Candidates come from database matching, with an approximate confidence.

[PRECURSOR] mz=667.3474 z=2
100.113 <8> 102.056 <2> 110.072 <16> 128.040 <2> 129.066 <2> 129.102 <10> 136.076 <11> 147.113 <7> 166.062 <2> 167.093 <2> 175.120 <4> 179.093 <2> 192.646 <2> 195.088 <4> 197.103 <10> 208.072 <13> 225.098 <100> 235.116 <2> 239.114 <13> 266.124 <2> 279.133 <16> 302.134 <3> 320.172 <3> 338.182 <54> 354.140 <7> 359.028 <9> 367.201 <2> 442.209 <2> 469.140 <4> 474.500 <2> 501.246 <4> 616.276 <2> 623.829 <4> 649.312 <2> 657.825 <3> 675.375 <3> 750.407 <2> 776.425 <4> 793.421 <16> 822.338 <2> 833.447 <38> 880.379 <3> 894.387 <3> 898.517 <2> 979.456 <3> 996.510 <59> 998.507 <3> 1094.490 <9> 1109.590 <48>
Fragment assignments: imm(H) = 110.07 | imm(Y) = 136.08 | y1 = 175.12 | a2 = 197.10 | b2 = 225.10 | b3-H2O = 320.17 | b3 = 338.18 | b4 = 501.25 | y11++ = 623.83 | y6 = 675.38 | y7 = 776.43 | y8 = 833.45 | y9 = 996.51 | y10 = 1109.59
Suggested sequence: SHLYGTSVQSVR (confidence 99%)
Modifications: none | Formula: C57H92N18O19 | Theoretical neutral mass: 1332.6786 Da | Bond coverage: 7 of 11

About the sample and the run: Sample source (organism): Mus musculus. Sample conditions: material: brain. Proteins were digested with trypsin. Instrument used: Q Exactive.